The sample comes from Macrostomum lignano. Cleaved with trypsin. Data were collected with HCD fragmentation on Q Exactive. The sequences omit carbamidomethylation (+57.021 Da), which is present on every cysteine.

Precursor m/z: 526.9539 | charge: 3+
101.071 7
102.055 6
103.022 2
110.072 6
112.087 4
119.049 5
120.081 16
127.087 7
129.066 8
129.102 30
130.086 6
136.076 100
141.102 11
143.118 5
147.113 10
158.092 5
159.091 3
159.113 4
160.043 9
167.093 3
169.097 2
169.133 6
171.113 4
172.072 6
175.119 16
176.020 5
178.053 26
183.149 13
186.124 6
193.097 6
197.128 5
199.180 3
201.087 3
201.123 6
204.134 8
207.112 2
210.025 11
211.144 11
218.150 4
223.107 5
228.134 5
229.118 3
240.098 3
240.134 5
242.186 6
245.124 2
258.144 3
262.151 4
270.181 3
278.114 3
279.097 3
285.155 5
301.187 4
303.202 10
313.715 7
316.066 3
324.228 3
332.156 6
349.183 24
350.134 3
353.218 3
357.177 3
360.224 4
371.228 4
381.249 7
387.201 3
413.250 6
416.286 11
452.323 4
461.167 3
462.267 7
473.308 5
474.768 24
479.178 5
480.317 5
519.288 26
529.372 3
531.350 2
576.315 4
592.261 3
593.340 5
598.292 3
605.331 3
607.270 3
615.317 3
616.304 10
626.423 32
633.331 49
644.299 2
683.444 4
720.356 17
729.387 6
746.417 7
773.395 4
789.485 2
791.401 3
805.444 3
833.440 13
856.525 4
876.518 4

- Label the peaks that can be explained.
  175.119 = y1 +R; 262.151 = y2 +S; 349.183 = y3 +S; 462.267 = y4 +I; 519.288 = y5 +G; 633.331 = y6 +N; 746.417 = y7 +I; 242.186 = b2 +LK; 371.228 = b3 +E; 605.331 = b5 +AY; 720.356 = b6 +D; 833.440 = b7 +I; 158.092 = y1-NH3; 245.124 = y2-NH3; 332.156 = y3-NH3; 615.317 = y6-H2O; 616.304 = y6-NH3; 729.387 = y7-NH3; 353.218 = b3-H2O; 805.444 = a7; 240.134 = int(GIS-H2O); 258.144 = int(GIS); 285.155 = int(ING); 350.134 = int(AYD); 479.178 = int(EAYD); 102.055 = immonium E; 112.087 = immonium R-NH3; 136.076 = immonium Y

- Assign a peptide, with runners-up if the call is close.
  LKEAYDIINGISSR
Estimated probability: 99%

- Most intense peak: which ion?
  At m/z 136.076: immonium Y, corresponding to the immonium ion of tyrosine.

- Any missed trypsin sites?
  The peptide has 1, after K2.

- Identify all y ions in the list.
  y1, y2, y3, y4, y5, y6 and y7.